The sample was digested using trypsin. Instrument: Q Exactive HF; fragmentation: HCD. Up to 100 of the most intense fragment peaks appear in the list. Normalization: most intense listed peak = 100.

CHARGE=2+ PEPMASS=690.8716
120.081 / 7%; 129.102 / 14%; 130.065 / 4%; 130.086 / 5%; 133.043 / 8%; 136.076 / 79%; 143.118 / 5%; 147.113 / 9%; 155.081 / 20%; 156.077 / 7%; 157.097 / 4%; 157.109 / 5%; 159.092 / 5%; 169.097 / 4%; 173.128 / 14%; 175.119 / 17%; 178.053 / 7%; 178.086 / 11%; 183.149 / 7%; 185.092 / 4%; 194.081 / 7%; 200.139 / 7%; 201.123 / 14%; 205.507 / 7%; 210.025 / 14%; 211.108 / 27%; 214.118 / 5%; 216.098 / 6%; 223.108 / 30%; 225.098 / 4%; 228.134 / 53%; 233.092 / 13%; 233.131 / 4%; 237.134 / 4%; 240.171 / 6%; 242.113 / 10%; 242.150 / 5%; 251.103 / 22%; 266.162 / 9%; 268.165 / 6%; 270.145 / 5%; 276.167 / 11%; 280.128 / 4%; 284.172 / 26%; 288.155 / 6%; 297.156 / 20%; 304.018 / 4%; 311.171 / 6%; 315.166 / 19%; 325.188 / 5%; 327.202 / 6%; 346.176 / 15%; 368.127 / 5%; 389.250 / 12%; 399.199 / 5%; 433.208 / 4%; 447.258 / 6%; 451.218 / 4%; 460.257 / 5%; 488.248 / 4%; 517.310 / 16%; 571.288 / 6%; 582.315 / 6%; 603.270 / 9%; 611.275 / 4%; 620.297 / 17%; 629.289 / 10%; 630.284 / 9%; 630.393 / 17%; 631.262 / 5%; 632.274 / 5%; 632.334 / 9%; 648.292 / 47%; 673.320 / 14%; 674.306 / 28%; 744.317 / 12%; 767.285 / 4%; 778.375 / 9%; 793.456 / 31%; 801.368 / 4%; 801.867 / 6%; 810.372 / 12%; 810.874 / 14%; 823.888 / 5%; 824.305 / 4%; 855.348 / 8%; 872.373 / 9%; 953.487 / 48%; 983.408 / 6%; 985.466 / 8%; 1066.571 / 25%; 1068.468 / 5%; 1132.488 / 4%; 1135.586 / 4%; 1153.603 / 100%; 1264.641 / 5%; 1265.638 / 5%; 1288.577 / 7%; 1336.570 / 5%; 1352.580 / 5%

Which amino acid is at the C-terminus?
R, that is, arginine.

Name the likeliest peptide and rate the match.
VQSLC(cam)YLQLTR (99%)

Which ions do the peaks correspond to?
175.119,y1
276.167,y2
389.250,y3
517.310,y4
630.393,y5
793.456,y6
953.487,y7
1066.571,y8
1153.603,y9
228.134,b2
315.166,b3
157.109,y1-H2O
1135.586,y9-H2O
1264.641,y10-NH3
632.334,y10-H2O++
211.108,b2-NH3
297.156,b3-H2O
200.139,a2
173.128,internal SL-CO
201.123,internal SL
216.098,internal QS
242.150,internal LQ
133.043,imm. C(cam)
136.076,imm. Y
1265.638,y10-NH3 13C
Probably mixed in: YSLSPGIGYM(ox)IQDTEDHK, charge 3, m/z 690.66; its peaks: y1 147.113, b2 251.103, y2 284.172, y3 399.199, b4 451.218, y5 629.289, y6 744.317, y7 872.373, y9 1132.488, y11 1352.580